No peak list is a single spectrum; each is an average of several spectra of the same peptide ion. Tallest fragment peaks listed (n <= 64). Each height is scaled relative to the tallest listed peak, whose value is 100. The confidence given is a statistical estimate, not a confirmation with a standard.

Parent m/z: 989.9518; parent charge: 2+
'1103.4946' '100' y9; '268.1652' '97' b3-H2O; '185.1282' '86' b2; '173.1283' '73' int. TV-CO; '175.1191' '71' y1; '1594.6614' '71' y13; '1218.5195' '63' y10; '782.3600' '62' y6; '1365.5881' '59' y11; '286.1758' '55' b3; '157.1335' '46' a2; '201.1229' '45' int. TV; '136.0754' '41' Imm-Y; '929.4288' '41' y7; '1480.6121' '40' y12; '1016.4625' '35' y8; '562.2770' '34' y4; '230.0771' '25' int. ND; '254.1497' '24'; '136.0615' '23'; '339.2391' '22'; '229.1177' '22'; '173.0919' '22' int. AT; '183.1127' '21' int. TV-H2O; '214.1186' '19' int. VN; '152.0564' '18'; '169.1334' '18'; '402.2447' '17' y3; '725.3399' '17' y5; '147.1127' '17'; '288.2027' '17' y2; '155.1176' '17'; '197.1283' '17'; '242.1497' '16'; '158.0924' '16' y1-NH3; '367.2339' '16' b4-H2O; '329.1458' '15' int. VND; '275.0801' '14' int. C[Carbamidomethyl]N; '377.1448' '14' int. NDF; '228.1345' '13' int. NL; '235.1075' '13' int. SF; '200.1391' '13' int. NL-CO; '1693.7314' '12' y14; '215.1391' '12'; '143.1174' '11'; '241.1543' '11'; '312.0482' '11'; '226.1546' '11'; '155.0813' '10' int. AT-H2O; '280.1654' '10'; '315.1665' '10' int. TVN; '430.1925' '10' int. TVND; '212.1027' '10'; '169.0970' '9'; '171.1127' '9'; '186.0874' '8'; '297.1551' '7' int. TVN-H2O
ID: IATVNDFDSSFGYC[Carbamidomethyl]NLR - secure
Theoretical neutral mass: 1977.8891 Da | Share of listed intensity explained: 82% | Cleavages seen: 15 of 16 | Order not fixed by the main ion series: I1-A2

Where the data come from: Sample from Escherichia coli. Tandem mass spectra were obtained by HCD.